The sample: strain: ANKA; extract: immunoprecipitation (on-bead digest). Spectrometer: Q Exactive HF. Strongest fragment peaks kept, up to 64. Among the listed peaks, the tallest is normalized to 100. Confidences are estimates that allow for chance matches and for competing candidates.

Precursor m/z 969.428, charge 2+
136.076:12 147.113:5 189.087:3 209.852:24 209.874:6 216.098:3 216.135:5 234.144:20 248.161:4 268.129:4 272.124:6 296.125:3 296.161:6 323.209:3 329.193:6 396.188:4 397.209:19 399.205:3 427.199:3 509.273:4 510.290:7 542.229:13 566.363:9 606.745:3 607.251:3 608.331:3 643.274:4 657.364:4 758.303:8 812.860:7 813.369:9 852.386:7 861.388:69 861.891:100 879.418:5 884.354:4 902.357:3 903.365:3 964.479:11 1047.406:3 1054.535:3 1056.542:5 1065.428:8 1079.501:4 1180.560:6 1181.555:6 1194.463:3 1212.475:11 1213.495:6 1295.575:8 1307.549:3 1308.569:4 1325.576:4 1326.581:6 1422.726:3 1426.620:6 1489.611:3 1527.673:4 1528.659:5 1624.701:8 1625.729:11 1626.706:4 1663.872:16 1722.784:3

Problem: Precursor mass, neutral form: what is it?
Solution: From (m/z − 1.00728) × 2 we get 1936.841 Da.

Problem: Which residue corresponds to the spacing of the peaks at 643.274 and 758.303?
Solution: The two peaks differ by 115.029; this matches aspartate (D), residue mass 115.027.

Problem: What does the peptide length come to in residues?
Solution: The peptide is 17 residues long.

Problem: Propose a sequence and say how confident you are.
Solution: {"N(deam)TPPTMDTDGSYFLYSK": "very strong"}

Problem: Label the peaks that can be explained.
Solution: 136.08 imm Y, 147.11 y1, 189.09 a2, 216.14 y2-18, 234.14 y2, 296.13 b3-18, 296.16 int. TPP, 397.21 y3, 427.20 int. PPTM, 510.29 y4, 542.23 int. PPTMD, 643.27 b6, 657.36 y5, 758.30 b7, 812.86 y14^2+, 813.37 y14^2+ isotope, 852.39 y15-18^2+, 861.39 y15^2+, 861.89 y15^2+ isotope, 964.48 y8, 1079.50 y9, 1180.56 y10, 1181.56 y10 isotope, 1295.58 y11, 1426.62 y12, 1527.67 y13, 1528.66 y13 isotope, 1624.70 y14, 1625.73 y14 isotope, 1626.71 y14 2nd isotope